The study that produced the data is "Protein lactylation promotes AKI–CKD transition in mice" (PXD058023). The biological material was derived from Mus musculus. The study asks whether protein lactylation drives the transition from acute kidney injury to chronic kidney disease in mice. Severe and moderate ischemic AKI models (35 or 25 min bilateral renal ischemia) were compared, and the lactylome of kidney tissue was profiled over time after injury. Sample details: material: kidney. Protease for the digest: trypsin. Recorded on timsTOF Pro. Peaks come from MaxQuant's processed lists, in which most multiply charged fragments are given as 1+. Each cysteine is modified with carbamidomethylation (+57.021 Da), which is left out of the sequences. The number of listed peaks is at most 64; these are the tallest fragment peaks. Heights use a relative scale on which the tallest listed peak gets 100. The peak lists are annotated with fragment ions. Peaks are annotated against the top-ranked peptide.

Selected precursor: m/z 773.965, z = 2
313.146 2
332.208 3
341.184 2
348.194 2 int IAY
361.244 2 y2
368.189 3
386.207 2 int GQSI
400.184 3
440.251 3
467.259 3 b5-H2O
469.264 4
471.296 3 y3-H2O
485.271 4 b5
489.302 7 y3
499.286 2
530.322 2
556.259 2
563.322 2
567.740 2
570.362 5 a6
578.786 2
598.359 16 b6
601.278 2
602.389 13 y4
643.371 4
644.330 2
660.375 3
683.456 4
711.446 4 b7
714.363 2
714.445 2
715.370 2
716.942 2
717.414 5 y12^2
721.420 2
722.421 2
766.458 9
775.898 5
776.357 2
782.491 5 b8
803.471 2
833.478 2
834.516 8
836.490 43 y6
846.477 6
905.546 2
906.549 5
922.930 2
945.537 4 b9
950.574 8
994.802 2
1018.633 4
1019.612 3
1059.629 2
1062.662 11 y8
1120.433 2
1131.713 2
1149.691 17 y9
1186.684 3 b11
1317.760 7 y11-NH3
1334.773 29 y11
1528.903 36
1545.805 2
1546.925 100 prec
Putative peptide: LVGQSIIAYLQK[hydroxyisobutyryl]K [0.80]; or LVGQSIIAYLQKK[hydroxyisobutyryl] [0.10]
Localization is not certain.
Source protein: Coatomer subunit alpha (Copa, Q8CIE6); Position in protein: 620-632; Measured neutral mass: 1545.915 Da